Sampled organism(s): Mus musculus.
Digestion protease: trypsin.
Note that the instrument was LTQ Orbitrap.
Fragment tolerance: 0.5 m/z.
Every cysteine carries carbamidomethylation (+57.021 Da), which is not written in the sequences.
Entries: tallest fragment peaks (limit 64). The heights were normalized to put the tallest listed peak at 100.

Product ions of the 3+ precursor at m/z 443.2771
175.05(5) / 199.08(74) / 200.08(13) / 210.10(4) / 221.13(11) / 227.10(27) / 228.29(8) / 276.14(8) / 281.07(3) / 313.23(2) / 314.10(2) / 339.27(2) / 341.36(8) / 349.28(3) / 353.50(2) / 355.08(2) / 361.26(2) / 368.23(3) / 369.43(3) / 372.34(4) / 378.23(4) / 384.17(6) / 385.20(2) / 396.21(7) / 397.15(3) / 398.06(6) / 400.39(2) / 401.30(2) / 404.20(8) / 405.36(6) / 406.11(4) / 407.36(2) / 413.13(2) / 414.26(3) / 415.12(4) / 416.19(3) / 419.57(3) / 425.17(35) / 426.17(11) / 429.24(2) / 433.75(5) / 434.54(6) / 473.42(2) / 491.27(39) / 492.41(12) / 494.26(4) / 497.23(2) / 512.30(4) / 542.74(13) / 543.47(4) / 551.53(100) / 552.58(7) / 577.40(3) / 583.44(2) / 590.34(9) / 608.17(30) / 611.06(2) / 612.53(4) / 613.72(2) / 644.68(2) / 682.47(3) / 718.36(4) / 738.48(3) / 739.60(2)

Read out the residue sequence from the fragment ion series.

The uncharged mass of the precursor at m/z 443.2771 (3+) is 1326.809 Da.

y series, C-terminal residue first, counted from water plus a proton (19.018):
y1 175.05: +156.03 = R
y2 276.14: +101.09 = T
y3 404.20: +128.06 = K/Q
y4 491.27: +87.07 = S
y5 590.34: +99.07 = V
y6 718.36: +128.02 = K/Q
Interval from the last y ion to the full peptide (MH+): 609.46 = a gap (residues unknown)

b-ion series, N-terminus onward, starting at 1.007 (a proton):
b2 227.10: +226.09 = a mass that would fit E + P, or L/I + L/I
b3 341.36: +114.26 = N
b ion 738.48: +397.12 = a gap (residues unknown)

From b 341.36, y 718.36 and the neutral mass: 269.10 = a mass that would fit L/I + R

So far the sequence reads [gap 226.09]N[gap 269.10](K/Q)VS(K/Q)TR, with masses in place of the unread parts.

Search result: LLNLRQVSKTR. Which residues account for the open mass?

The gap of 226.09 is LL, calculated 226.168.
The gap of 269.10 is LR, calculated 269.185.
The whole peptide comes to 1326.810 Da, against 1326.809 measured.

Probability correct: 99%
Marked peaks: 175.05 -> y1 | 276.14 -> y2 | 404.20 -> y3 | 491.27 -> y4 | 590.34 -> y5 | 718.36 -> y6 | 494.26 -> y8++ | 551.53 -> y9++ | 608.17 -> y10++ | 227.10 -> b2 | 341.36 -> b3 | 738.48 -> b6 | 199.08 -> a2 | 313.23 -> a3 | 492.41 -> y4 iso1